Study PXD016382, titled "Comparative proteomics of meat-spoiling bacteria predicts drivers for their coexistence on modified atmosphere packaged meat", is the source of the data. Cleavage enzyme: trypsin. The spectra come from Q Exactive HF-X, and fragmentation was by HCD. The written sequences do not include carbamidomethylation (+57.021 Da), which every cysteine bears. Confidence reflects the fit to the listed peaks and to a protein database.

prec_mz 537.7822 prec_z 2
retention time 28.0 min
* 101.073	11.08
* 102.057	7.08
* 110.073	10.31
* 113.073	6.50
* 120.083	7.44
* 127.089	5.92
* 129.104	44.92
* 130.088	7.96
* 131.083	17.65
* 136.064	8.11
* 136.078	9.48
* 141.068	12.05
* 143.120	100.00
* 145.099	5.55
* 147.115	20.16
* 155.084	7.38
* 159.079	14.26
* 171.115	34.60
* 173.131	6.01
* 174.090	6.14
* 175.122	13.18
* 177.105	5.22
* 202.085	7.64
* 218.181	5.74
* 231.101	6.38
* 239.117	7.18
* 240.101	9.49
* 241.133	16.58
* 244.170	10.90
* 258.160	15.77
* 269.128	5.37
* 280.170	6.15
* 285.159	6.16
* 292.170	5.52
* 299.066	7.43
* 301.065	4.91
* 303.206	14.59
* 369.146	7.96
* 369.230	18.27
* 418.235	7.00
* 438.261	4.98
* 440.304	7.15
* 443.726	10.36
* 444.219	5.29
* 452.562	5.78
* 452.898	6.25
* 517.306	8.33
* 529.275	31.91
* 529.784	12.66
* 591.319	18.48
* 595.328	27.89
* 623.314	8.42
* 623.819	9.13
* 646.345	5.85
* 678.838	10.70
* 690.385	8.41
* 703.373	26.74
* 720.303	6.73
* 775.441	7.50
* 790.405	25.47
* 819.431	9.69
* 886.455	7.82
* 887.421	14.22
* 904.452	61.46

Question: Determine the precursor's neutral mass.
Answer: The m/z less the proton mass (1.00728), all multiplied by 2, is 1073.550 Da.

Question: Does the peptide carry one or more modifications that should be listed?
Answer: Modifications to report: none.

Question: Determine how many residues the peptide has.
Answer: Length: 11 residues.

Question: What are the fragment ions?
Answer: y1 (147.115); y3 (303.206); y4 (418.235); y5 (517.306); y6 (646.345); y7 (703.373); y8 (790.405); y9 (904.452); b2 (171.115); b3 (285.159); y1-H2O (129.104); y1-NH3 (130.088); y9-NH3 (887.421); y9-H2O²⁺ (443.726); y9-NH3²⁺ (444.219); a2 (143.120); precursor-NH3²⁺ (529.275); imm. E (102.057)

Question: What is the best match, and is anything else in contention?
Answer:
  AVNSGEVDGVK | high

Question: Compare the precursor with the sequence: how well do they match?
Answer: Theoretical m/z = 537.7749, thus error = +13.5 ppm.

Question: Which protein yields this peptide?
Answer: Butanediol dehydrogenase (bdhA, A0A1D2L4Z9, Brochothrix thermosphacta), residues 216 to 226.

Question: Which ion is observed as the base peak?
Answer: Assignment for m/z 143.120: a2, i.e. the first 2 residues (AV), charge 1+, minus CO.